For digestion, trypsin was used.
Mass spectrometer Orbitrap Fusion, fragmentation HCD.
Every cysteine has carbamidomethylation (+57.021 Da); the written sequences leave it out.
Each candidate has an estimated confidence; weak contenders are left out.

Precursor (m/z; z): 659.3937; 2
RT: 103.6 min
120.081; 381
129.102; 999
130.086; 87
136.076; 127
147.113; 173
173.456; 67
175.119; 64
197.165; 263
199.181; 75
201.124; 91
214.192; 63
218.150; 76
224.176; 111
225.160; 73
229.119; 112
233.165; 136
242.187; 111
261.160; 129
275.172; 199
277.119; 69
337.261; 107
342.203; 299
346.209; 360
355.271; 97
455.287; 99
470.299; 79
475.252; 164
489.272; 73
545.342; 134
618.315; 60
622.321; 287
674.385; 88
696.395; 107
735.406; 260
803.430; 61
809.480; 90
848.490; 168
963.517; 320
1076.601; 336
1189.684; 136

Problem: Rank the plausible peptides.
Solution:
1) KLIDILFEAGAK | very strong

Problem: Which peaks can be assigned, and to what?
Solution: {"immonium F": 120.081, "y1-H2O": 129.102, "y1-NH3": 130.086, "y1": 147.113, "y2-NH3": 201.124, "a2": 214.192, "y2": 218.150, "b2-H2O": 224.176, "b2-NH3": 225.160, "internal-ID": 229.119, "internal-LF-CO": 233.165, "b2": 242.187, "internal-LF": 261.160, "y3": 275.172, "internal-FE": 277.119, "b3-H2O": 337.261, "internal-LID": 342.203, "y4": 346.209, "b3": 355.271, "internal-LIDI": 455.287, "b4": 470.299, "y5": 475.252, "internal-DILF": 489.272, "y6": 622.321, "y7": 735.406, "y8": 848.490, "y9": 963.517, "y10": 1076.601, "y11": 1189.684}
Looks chimeric with: KPLEDIIVFNEEGVTIR (3+, m/z 658.03): y1 175.119, y5 545.342, y6 674.385, b6 696.395, y7 803.430, b7 809.480